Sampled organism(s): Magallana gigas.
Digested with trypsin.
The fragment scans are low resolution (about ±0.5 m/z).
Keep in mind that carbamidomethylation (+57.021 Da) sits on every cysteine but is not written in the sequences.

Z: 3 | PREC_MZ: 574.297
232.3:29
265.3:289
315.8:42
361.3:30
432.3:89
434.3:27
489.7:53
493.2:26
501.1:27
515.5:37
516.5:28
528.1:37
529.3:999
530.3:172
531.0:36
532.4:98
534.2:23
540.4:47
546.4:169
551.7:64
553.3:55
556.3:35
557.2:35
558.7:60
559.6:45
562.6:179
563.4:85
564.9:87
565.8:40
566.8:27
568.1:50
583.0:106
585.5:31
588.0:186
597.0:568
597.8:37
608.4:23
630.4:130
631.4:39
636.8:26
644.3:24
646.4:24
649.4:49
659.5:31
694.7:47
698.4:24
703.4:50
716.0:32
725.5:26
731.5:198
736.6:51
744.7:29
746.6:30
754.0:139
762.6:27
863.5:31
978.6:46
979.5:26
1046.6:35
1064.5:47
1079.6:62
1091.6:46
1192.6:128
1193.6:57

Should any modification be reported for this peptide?
Negative.

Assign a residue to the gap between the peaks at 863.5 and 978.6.
Delta = 115.1; match: aspartate (D) (residue mass 115.0).

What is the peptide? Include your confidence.
IKYEDITDLTPAEGR
Confidence: confident

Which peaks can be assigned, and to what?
{"y2": 232.3, "y3": 361.3, "y5": 529.3, "y5^2+": 265.3, "y6": 630.4, "b4": 534.2, "b5": 649.4, "b6": 762.6, "b7": 863.5, "b8": 978.6, "b9": 1091.6, "b9^2+": 546.4, "b10": 1192.6, "b10^2+": 597.0, "y13-H2O^2+": 731.5, "b10-H2O^2+": 588.0, "y4 or b7^2+": 432.3, "y5 iso1": 530.3, "b8 iso1": 979.5, "b10 iso1": 1193.6}

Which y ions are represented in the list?
y2, y3, y5 and y6.

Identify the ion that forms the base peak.
m/z: 529.3 | Ion: y5 | Description: the last 5 residues (PAEGR), charge 1+